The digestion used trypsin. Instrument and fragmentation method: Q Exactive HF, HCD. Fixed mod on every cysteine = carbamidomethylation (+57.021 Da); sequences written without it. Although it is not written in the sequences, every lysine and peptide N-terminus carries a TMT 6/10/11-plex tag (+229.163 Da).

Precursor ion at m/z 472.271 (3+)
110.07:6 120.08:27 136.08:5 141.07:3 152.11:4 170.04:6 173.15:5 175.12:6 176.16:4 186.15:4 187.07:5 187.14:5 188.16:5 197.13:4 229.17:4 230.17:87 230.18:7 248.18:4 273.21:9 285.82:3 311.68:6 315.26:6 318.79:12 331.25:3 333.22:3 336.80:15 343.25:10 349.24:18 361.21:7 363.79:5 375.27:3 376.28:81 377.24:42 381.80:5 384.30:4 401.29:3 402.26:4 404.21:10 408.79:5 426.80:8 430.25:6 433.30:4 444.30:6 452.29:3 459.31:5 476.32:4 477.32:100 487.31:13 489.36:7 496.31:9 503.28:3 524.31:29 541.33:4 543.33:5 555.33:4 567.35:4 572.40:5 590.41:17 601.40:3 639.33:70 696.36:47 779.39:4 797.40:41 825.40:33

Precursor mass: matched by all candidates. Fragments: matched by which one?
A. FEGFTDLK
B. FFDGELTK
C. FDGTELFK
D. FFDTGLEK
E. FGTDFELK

(B)
Matched b and y ions stand at 3 for A, 8 for B, 3 for C, 5 for D and 4 for E.

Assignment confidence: 0.99
Fragment ions: {"120.08": "imm F", "187.07": "int. GE", "230.17": "whole tag", "349.24": "a1", "376.28": "y1", "377.24": "b1", "459.31": "y2-18", "477.32": "y2", "496.31": "a2", "524.31": "b2", "572.40": "y3-18", "590.41": "y3", "639.33": "b3", "696.36": "b4", "797.40": "a5", "825.40": "b5"}